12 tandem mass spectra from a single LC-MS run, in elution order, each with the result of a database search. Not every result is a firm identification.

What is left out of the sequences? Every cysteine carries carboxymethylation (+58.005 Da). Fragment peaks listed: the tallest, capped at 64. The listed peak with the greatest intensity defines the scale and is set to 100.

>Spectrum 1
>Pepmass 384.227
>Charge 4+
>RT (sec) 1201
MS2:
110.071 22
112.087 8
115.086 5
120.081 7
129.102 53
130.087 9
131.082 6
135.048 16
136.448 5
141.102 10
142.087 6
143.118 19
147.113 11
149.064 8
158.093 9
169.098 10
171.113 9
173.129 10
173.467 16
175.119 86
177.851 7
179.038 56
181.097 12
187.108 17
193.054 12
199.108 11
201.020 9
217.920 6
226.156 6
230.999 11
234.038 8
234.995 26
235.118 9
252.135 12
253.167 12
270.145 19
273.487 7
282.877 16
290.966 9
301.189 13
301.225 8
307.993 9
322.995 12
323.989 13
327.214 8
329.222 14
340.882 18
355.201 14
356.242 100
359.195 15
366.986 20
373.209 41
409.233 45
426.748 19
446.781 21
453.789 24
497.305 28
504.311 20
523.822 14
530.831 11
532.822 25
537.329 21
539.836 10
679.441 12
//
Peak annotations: no ion series assigned
Best match: unassigned

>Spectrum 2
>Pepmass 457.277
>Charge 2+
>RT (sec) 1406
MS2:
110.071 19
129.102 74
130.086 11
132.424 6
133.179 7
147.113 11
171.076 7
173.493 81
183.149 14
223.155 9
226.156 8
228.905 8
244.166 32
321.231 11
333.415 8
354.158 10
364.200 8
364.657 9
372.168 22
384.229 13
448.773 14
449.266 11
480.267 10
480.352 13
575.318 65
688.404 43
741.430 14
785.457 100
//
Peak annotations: 129.102: y1-18; 130.086: y1-17; 147.113: y1; 226.156: b2; 321.231: b3-18; 384.229: b7^2+; 575.318: y5; 688.404: y6; 785.457: y7
Best match: KPLNKEGK
Estimated probability: 75%

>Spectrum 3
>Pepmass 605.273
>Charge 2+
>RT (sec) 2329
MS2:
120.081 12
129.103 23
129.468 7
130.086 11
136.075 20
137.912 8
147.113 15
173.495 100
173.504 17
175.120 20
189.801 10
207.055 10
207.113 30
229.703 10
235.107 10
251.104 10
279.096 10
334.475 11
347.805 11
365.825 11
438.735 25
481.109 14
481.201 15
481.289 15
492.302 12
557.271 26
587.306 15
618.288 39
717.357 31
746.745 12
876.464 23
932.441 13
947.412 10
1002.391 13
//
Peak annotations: no ion series assigned
Best match: unidentified

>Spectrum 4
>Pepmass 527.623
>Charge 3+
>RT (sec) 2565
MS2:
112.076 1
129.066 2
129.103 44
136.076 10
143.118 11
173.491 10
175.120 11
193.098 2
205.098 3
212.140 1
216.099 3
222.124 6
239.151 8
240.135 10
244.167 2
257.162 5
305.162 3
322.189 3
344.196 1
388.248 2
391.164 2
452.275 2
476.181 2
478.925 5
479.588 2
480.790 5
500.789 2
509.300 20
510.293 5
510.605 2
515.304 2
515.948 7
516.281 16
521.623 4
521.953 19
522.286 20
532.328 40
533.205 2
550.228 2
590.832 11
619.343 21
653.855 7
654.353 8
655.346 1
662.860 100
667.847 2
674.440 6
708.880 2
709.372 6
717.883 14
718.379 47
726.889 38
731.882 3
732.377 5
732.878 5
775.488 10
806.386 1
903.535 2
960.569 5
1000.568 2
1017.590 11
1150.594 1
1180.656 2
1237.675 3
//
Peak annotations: no ion series assigned
Best match: unassigned

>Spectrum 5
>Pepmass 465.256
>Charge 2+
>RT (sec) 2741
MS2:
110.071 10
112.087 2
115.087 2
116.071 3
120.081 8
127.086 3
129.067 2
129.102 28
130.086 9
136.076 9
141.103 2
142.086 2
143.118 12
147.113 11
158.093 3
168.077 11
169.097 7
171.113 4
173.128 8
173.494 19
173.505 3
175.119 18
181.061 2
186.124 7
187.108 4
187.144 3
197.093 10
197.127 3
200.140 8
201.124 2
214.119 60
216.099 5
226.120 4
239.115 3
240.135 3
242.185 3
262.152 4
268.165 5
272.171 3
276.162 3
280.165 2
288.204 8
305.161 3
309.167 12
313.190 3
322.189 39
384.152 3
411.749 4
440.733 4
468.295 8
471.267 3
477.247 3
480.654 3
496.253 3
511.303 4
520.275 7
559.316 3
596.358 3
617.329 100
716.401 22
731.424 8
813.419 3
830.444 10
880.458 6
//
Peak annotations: 112.087: imm. R-17; 158.093: y1-17; 175.119: y1; 186.124: a2; 197.093: b2-17; 214.119: b2; 288.204: y2; 716.401: y6; 813.419: y7-17; 830.444: y7
Best match: VNGEIEIR
Estimated probability: 40%

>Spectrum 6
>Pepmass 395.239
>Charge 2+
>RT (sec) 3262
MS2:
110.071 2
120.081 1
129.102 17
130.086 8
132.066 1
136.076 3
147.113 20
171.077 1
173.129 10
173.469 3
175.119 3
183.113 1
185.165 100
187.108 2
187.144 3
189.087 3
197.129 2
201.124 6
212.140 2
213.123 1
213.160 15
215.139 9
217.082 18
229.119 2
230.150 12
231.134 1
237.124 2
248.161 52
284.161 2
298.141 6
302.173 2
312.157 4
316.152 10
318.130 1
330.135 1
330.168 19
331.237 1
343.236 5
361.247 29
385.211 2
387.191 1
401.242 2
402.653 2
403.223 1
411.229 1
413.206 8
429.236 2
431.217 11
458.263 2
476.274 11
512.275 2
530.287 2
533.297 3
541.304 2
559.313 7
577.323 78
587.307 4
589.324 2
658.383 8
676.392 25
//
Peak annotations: 129.102: y1-18; 130.086: y1-17; 147.113: y1; 173.129: internal VT-28; 183.113: internal VT-18; 185.165: a2; 187.144: internal LT-28; 189.087: internal TD-28; 197.129: internal LT-18; 201.124: internal VT; 213.160: b2; 215.139: internal LT; 217.082: internal TD; 229.119: internal DL; 230.150: y2-18; 231.134: y2-17; 248.161: y2; 298.141: internal VTD-18; 312.157: internal TDL-18; 316.152: internal VTD; 330.168: internal TDL; 343.236: y3-18; 361.247: y3; 401.242: a4; 411.229: b4-18; 429.236: b4; 431.217: internal TDLT; 458.263: y4-18; 476.274: y4; 559.313: y5-18; 577.323: y5; 658.383: y6-18; 676.392: y6
Best match: LVTDLTK
Estimated probability: 95%
Bonds covered: 6 of 6

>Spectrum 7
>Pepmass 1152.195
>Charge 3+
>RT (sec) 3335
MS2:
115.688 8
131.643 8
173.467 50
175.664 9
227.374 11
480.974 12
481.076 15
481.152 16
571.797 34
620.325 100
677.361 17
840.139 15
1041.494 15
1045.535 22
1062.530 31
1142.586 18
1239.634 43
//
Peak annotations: no ion series assigned
Best match: unassigned

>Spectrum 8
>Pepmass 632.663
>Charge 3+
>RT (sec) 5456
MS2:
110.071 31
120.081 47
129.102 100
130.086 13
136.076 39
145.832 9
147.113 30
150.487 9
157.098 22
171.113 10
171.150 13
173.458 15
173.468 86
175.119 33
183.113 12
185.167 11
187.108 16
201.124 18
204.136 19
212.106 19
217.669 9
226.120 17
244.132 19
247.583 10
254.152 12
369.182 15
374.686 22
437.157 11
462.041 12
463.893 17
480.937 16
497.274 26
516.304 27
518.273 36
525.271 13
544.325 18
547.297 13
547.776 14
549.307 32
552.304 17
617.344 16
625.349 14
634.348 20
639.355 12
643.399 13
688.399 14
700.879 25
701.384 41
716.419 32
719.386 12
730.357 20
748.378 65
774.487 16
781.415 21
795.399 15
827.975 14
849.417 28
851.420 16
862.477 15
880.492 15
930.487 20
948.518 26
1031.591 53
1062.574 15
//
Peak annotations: 120.081: imm. F; 129.102: y1-18; 130.086: y1-17; 136.076: imm. Y; 147.113: y1; 183.113: y3^2+; 201.124: y2-17; 374.686: y7^2+; 730.357: y7-18; 748.378: b6; 849.417: y8; 930.487: b8-18; 948.518: b8
Best match: KVYEEVLSVTPNDGFAK
Estimated probability: 70%

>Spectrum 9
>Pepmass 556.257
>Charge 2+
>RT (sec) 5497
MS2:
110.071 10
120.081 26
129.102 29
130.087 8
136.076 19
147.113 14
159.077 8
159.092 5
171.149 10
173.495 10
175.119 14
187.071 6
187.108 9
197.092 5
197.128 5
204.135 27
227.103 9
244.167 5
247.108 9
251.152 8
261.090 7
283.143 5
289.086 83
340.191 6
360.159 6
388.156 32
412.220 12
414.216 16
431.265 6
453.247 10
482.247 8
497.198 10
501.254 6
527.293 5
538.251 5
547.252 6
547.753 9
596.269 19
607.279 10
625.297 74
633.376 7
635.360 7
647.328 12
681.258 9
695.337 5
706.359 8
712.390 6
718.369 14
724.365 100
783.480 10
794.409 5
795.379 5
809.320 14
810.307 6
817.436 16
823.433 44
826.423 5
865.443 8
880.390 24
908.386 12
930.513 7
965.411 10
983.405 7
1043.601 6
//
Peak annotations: no ion series assigned
Best match: none found

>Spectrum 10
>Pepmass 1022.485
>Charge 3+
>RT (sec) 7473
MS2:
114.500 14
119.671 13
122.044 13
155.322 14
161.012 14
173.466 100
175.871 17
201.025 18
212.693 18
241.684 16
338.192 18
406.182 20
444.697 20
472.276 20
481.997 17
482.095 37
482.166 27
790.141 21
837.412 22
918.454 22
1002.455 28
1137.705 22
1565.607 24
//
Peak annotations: no ion series assigned
Best match: no confident match

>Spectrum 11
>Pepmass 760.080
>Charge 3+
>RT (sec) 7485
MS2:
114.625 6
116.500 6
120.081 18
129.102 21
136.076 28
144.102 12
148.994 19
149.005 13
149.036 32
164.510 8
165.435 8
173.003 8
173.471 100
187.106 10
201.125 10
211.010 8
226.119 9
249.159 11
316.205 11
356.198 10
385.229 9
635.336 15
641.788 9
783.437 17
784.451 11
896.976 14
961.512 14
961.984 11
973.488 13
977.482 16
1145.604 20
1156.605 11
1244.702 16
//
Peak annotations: no ion series assigned
Best match: unassigned

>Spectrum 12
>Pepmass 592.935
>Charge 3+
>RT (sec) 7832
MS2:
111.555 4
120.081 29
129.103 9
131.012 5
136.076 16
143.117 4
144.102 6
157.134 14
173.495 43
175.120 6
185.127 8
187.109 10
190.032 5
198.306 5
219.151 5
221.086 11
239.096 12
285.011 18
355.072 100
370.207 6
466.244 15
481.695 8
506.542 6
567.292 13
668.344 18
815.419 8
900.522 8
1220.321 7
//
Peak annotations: no ion series assigned
Best match: unidentified

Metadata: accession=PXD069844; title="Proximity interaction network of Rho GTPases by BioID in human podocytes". The sample under study is from Homo sapiens. Sample conditions: material: immortalized podocytes, streptavidin pulldown; treatment: BioID bait Cdc42; genotype: wild type. Cleavage enzyme: trypsin. Acquired on Orbitrap Fusion.